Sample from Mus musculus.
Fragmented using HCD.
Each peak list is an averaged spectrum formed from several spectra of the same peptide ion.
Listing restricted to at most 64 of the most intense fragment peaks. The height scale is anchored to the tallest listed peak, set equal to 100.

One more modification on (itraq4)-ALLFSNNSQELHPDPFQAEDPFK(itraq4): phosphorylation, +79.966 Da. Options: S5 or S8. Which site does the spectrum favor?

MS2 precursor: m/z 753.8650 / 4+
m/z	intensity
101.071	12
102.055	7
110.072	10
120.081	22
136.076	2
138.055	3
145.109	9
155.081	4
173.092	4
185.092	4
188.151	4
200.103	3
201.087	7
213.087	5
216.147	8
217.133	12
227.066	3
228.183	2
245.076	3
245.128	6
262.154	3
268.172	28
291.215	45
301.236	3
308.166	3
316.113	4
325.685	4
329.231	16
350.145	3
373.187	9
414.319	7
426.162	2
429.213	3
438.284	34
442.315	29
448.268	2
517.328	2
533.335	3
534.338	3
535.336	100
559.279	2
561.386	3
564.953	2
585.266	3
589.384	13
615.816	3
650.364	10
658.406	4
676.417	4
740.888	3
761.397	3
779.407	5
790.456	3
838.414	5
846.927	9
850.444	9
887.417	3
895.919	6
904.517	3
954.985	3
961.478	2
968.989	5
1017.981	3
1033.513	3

The site is S8, and the peptide is written (itraq4)-ALLFSNNS(ph)QELHPDPFQAEDPFK(itraq4). On the basis of b5 at 676.417 and b6 at 790.456, the site that fits is S8, not S5.

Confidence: 0.99
Labelled peaks:
| m/z | ion |
|---|---|
| 535.336 | y3 |
| 291.215 | y1 |
| 438.284 | y2 |
| 442.315 | b3 |
| 268.172 | y3++ |
| 120.081 | immonium F |
| 329.231 | b2 |
| 589.384 | b4 |
| 217.133 | internal PF-CO |
| 101.071 | immonium Q |
| 650.364 | y4 |
| 110.072 | immonium H |
| 850.444 | y6 |
| 373.187 | internal PFQ |
| 145.109 | tag ion |
| 846.927 | b14-H3PO4++ |
| 216.147 | b1 |
| 201.087 | internal AE |
| 414.319 | a3 |
| 102.055 | immonium E |
| 895.919 | b14++ |
| 245.128 | internal PF |
| 779.407 | y5 |
| 968.989 | b16-H3PO4++ |
| 213.087 | internal PD |
| 676.417 | b5 |
| 316.113 | internal AED |
| 325.685 | y4++ |
| 185.092 | internal PD-CO |
| 188.151 | a1 |
| 173.092 | internal AE-CO |
| 658.406 | b5-H2O |
| 561.386 | a4 |
| 245.076 | internal ED |
| 585.266 | internal PDPFQ |
| 740.888 | b12-H3PO4++ |
| 1017.981 | b16++ |
| 790.456 | b6 |
| 350.145 | internal HPD |
| 227.066 | internal ED-H2O |
| 301.236 | a2 |
| 200.103 | internal QA |
| 761.397 | y5-H2O |
| 961.478 | y7-NH3 |
| 517.328 | y3-H2O |